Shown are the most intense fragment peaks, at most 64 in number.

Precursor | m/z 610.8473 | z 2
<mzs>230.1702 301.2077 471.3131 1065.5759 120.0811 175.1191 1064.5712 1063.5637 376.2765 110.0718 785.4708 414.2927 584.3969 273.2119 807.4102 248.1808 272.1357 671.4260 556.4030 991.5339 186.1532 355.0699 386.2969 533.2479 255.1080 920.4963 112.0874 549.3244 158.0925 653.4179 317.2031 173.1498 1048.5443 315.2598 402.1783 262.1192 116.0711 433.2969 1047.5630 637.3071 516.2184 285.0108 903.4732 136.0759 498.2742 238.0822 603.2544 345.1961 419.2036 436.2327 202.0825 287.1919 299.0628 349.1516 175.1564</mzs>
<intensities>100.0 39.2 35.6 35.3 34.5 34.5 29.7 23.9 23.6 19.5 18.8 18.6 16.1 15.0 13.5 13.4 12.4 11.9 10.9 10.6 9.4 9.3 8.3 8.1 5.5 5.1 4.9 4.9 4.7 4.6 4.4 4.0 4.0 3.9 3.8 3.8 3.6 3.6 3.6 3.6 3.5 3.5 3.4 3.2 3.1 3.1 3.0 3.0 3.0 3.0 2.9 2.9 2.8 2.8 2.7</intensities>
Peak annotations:
175.1191 → y_1
436.2327 → y_3
637.3071 → y_5
807.4102 → y_7
920.4963 → y_8
301.2077 → b_1
414.2927 → b_2
471.3131 → b_3
584.3969 → b_4
671.4260 → b_5
785.4708 → b_6
158.0925 → y_1-NH3
272.1357 → y_2-NH3
419.2036 → y_3-NH3
533.2479 → y_4-NH3
903.4732 → y_8-NH3
653.4179 → b_5-H2O
273.2119 → a_1
386.2969 → a_2
556.4030 → a_4
202.0825 → internal-SN
262.1192 → internal-NF
349.1516 → internal-SNF
112.0874 → immonium R-NH3
120.0811 → immonium F
230.1702 → whole tag
What it could be: {"(tmt)-AIGISNFNR": "very high"}
Monoisotopic mass: 1219.6876 Da
Explained intensity: 63%
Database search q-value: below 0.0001
Precursor neutral mass: 1219.680 Da

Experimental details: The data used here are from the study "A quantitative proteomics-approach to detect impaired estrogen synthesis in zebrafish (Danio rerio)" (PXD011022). organism=Danio rerio. Experimental condition: material: testis; time: 21 days exposure. enzyme=trypsin. Which instrument? Q Exactive.